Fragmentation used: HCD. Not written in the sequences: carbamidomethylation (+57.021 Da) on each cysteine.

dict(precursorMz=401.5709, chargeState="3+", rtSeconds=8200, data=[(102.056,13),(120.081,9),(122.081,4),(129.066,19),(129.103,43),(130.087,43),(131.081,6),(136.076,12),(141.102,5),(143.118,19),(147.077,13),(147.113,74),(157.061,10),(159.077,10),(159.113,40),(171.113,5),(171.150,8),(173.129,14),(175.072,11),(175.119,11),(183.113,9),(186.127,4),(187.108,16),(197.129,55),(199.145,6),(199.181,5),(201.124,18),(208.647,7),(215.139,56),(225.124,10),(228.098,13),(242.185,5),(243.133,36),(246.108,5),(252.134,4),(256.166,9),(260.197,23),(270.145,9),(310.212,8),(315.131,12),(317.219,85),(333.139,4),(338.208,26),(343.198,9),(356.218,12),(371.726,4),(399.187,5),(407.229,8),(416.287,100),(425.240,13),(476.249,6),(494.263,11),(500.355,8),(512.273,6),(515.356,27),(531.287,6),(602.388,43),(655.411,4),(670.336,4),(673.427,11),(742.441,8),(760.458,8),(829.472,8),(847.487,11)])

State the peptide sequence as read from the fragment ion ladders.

The precursor is at m/z 401.5709, its charge is 3+, and its neutral mass is 1201.691 Da.

Beginning at water plus a proton (19.018), read the y ions from the C-terminus:
y1 147.113: +128.095 = K
y2 260.197: +113.084 = L/I
y3 317.219: +57.022 = G
y4 416.287: +99.068 = V
y5 515.356: +99.069 = V
y6 602.388: +87.032 = S
y7 673.427: +71.039 = A
y8 760.458: +87.031 = S
y9 847.487: +87.029 = S
Step from the final y ion to the whole peptide (MH+): 355.21 = a gap (residues unknown)

b series | from N-terminus | start H+ (1.007):
b2 243.133: +242.126 = possibly E + L/I, or K + N
b3 356.218: +113.085 = L/I

Reading, N- to C-terminus: (242.126 Da)LSSASVVGLK (unresolved stretches are given as masses). Read L as L or I.

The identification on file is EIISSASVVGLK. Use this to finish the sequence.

242.126 = EI (calculated 242.127)
Calculated mass 1201.692 Da; observed 1201.691 Da.

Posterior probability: 99%
Matched peaks: y1 = 147.113, y2 = 260.197, y3 = 317.219, y3^2+ = 159.113, y4 = 416.287, y4^2+ = 208.647, y5 = 515.356, y6 = 602.388, y7 = 673.427, y8 = 760.458, y9 = 847.487, b2 = 243.133, b3 = 356.218, y1-H2O = 129.103, y1-NH3 = 130.087, y2-H2O = 242.185, y7-H2O = 655.411, y8-H2O = 742.441, y8-H2O^2+ = 371.726, y9-H2O = 829.472, b2-H2O = 225.124, b3-H2O = 338.208, b4-H2O = 425.240, b5-H2O = 512.273, b7-H2O = 670.336, a1 = 102.056, a2 = 215.139, int. SA-CO = 131.081, int. GL-CO = 143.118, int. SS-CO = 147.077, int. SS-H2O = 157.061, int. SA = 159.077, int. GL = 171.113, int. VV-CO = 171.150, int. IS-CO = 173.129, int. SS = 175.072, int. IS-H2O = 183.113, int. SV = 187.108, int. VV = 199.145, int. IS = 201.124, int. SSA-H2O = 228.098, int. SSA = 246.108, int. VVG = 256.166, int. SSAS = 333.139, int. SVVG = 343.198